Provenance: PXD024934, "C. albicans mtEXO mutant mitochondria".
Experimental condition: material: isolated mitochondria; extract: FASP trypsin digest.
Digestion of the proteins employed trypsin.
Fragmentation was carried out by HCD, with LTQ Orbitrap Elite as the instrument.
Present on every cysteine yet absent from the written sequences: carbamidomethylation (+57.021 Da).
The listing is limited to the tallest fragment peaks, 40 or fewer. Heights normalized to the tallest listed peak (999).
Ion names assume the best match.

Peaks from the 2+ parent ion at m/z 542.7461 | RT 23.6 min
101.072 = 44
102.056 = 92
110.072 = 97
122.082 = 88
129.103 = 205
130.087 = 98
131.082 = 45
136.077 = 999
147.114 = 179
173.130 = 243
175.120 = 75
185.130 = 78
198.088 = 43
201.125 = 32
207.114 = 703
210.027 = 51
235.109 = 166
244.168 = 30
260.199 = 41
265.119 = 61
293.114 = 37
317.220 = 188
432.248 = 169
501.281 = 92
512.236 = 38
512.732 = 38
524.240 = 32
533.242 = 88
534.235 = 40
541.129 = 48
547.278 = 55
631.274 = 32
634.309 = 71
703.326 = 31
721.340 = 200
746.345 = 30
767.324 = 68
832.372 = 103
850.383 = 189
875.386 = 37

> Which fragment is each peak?
136.077 is imm. Y; 207.114 is a2; 129.103 is y1-H2O; 721.340 is y7; 850.383 is y8; 317.220 is y3; 147.114 is y1; 432.248 is y4; 235.109 is b2; 832.372 is y8-H2O; 130.087 is y1-NH3; 102.056 is imm. E; 634.309 is y6; 265.119 is internal YE-CO; 547.278 is y5; 260.199 is y2; 534.235 is precursor-NH3++; 293.114 is internal YE; 703.326 is y7-H2O

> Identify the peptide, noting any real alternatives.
{"AYESSDN[+0.9840]GIK": "almost certain"}